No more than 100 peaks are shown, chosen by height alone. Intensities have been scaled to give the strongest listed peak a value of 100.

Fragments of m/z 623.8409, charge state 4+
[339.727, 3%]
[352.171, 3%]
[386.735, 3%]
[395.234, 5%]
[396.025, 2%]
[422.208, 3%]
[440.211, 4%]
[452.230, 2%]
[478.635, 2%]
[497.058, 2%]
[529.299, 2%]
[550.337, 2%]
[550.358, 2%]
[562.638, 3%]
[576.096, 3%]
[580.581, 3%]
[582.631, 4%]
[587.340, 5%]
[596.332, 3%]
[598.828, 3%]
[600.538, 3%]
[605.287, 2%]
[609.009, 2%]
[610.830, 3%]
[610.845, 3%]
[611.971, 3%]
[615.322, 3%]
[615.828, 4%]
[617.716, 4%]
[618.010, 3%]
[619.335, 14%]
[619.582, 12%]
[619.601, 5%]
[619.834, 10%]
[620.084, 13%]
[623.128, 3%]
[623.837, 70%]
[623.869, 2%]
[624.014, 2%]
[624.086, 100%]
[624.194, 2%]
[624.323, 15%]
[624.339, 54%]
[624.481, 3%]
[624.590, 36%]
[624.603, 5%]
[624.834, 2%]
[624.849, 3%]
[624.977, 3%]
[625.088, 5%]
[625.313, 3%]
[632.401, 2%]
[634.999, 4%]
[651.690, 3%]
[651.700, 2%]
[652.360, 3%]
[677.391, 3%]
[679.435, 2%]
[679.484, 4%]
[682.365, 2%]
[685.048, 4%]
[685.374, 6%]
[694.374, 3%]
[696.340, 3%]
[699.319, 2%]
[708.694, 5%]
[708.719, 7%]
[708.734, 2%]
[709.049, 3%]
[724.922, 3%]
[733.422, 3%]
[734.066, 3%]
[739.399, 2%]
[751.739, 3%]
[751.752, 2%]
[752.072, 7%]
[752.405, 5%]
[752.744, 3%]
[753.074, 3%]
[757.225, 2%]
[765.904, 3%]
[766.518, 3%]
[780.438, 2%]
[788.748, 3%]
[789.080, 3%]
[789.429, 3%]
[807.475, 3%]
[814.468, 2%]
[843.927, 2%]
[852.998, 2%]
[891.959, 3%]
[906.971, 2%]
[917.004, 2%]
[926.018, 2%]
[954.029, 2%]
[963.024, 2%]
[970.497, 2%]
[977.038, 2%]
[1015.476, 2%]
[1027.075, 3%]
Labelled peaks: 339.727 (y5++), 395.234 (y6-H2O++), 422.208 (b4-H2O), 440.211 (b4), 550.337 (y4), 598.828 (y9++), 619.335 (p-H2O++++), 619.582 (p-NH3++++), 619.834 (p-NH3++++ isotope), 620.084 (p-NH3++++ 2nd isotope), 623.837 (p++++), 624.086 (p++++ isotope), 624.339 (p++++ 2nd isotope), 624.590 (p++++ 3rd isotope), 685.048 (y16+++), 708.719 (y17+++), 709.049 (y17+++ isotope), 724.922 (y11-NH3++), 733.422 (y11++), 751.739 (y18+++), 807.475 (y6), 917.004 (y14-H2O++), 926.018 (y14++), 1027.075 (y16++)
Top candidate: (-17.03)-QKEATTEQQLRELFEKQKFK (98%)
Chemical formula: C111H178N30O35
Calculated mass: 2491.3071 Da
Precursor mass error: +11.0 ppm
Explained intensity: 61%
Bonds covered: 9 of 19
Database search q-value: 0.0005
Protein: Betaine--homocysteine S-methyltransferase 1 (Bhmt, O35490)

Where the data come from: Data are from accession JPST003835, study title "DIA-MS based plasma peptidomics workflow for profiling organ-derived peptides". Sample source (organism): Mus musculus. The sample: material: liver; extract: endogenous peptide extract. Which protease was used? None; the peptides were measured undigested. Acquisition was done on timsTOF HT.